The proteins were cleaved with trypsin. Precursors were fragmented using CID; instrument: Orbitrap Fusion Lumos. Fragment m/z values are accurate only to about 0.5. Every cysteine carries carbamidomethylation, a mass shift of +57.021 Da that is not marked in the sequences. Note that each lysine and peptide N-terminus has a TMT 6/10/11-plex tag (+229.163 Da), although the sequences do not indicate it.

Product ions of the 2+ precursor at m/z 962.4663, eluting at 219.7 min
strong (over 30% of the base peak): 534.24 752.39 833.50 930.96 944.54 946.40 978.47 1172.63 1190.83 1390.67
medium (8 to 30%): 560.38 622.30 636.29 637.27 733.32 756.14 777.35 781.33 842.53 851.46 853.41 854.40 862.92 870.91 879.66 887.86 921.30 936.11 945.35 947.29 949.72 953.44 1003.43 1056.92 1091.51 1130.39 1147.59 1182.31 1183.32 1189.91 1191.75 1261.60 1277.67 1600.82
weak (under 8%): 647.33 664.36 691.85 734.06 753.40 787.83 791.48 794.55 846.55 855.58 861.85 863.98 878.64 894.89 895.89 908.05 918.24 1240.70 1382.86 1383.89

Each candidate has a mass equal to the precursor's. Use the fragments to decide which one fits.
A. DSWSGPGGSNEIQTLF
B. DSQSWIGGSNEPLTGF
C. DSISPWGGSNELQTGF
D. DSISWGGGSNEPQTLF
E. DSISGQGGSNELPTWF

DSQSWIGGSNEPLTGF, option B.

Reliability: 99%
Peak assignments: 534.24: y5; 560.38: b3; 647.33: b4; 777.35: y7; 833.50: b5; 846.55: y8-H2O; 946.40: b6; 947.29: b6 13C; 953.44: parent-H2O^2+; 978.47: y10; 1003.43: b7; 1091.51: y11; 1147.59: b9; 1261.60: b10; 1277.67: y12; 1390.67: b11; 1600.82: b13